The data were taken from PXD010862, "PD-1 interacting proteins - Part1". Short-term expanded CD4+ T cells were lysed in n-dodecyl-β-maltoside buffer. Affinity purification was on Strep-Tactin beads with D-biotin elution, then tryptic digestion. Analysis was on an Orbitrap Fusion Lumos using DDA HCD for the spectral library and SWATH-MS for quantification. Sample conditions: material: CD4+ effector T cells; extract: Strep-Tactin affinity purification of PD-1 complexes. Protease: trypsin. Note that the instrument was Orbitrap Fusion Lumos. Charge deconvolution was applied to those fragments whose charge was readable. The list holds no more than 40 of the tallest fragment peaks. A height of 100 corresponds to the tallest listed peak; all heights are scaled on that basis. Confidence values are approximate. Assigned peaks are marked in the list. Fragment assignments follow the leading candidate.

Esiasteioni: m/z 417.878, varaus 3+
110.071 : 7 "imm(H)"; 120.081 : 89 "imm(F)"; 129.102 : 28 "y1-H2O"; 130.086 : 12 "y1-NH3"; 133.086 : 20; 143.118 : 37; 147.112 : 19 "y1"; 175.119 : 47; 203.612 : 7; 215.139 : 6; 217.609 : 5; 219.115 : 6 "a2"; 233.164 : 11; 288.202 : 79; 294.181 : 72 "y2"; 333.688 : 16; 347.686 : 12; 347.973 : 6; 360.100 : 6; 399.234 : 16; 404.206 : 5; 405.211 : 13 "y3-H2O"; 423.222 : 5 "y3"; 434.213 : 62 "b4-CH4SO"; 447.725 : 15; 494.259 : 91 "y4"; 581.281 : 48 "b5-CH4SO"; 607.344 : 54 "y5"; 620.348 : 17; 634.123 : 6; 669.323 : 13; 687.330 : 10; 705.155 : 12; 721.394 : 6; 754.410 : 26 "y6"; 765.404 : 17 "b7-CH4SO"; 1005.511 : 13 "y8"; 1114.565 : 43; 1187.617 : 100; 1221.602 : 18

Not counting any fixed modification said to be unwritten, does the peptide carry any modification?
Yes. To be listed: oxidation on M1.

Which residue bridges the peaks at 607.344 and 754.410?
The distance between the peaks is 147.066, which fits the residue mass of phenylalanine (F), 147.068.

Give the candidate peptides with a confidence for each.
#1 M[Oxidation]VNHFIAEFK: 0.99